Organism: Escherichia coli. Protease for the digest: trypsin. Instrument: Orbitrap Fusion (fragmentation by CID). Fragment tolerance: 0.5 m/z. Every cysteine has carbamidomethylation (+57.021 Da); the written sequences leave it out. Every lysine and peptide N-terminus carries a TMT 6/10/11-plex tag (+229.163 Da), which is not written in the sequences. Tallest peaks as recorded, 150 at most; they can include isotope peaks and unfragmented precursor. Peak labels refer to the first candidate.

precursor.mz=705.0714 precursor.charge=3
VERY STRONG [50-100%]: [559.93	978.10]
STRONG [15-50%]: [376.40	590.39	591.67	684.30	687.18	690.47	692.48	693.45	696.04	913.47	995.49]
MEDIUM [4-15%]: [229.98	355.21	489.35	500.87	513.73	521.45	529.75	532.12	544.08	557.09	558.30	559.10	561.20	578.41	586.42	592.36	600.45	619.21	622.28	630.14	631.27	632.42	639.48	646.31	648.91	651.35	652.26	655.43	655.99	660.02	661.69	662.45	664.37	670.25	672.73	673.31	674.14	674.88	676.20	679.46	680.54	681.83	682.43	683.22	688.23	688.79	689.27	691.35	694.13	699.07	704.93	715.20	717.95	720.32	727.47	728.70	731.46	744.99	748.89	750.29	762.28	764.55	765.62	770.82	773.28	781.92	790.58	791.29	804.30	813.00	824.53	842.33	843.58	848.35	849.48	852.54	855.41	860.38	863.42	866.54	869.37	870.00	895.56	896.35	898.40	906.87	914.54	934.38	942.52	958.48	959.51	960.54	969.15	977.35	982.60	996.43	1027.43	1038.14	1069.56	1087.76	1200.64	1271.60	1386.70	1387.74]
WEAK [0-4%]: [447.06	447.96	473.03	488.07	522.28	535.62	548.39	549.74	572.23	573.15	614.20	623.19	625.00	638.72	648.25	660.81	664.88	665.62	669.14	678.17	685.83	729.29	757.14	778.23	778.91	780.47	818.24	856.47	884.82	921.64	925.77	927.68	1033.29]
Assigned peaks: 376.40 is y1 | 489.35 is y2 | 578.41 is y8(2+) | 590.39 is y3 | 699.07 is prec-H2O(3+) | 727.47 is y4 | 813.00 is b12(2+) | 843.58 is b5 | 913.47 is y6 | 914.54 is y6 M+1 | 958.48 is b6 | 959.51 is b6 M+1 | 1069.56 is b7-H2O | 1087.76 is b7 | 1200.64 is b8 | 1386.70 is b10 | 1387.74 is b10 M+1
Candidate: VLCLQDEIADHTLK [high, 99%]
Mods: only the fixed ones; Formula: C87[13C]8H159N21[15N]2O28S; Monoisotopic mass: 2112.1655 Da; Mass error: +12.7 ppm; Explained intensity: 15%; Bonds covered: 8 of 13; From protein: Bifunctional protein PutA (putA, P09546); Neutral mass: 2112.192 Da; Stretches of unproven order: V1-Q5, A9-D10